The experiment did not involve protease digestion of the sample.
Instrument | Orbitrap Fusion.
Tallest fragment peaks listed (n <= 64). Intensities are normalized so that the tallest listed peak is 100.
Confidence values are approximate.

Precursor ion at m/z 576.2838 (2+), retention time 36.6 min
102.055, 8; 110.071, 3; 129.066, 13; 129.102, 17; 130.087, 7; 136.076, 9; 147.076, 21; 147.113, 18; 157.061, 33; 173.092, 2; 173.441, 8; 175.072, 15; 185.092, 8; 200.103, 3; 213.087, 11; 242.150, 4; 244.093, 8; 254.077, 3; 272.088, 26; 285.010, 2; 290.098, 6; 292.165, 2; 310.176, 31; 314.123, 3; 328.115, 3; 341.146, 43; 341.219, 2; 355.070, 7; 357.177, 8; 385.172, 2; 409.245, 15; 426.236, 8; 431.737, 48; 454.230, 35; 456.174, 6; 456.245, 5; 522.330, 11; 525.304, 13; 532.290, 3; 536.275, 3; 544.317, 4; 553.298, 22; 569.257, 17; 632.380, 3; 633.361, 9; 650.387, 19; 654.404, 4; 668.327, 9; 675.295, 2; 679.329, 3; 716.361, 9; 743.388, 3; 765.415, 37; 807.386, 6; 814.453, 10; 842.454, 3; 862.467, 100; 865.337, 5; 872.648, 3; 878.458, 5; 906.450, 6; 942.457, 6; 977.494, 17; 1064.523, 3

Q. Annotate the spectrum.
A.
129.102	y1-H2O+
130.087	y1-NH3+
136.076	immonium Y
147.076	a2+
147.113	y1+
157.061	b2-H2O+
175.072	b2+
185.092	internal DP-CO
213.087	internal DP
242.150	internal QL
244.093	internal DQ
272.088	b3-H2O+
290.098	b3+
292.165	y2-H2O+
310.176	y2+
328.115	internal DPD
341.146	internal PDQ
341.219	internal QLV
357.177	internal DQL
409.245	y3+
431.737	y7++
454.230	internal PDQL
456.174	internal DPDQ
456.245	internal DQLV
522.330	y4+
553.298	internal PDQLV
633.361	y5-NH3+
650.387	y5+
716.361	internal PDQLVY
765.415	y6+
862.467	y7+
977.494	y8+
1064.523	y9+

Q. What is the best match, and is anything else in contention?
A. SSDPDQLVYK
Assignment confidence: 99%
Alternatives: -

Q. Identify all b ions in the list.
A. b2 and b3.

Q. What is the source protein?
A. Integrin alpha-7 (ITGA7, Q13683), residues 277 to 286.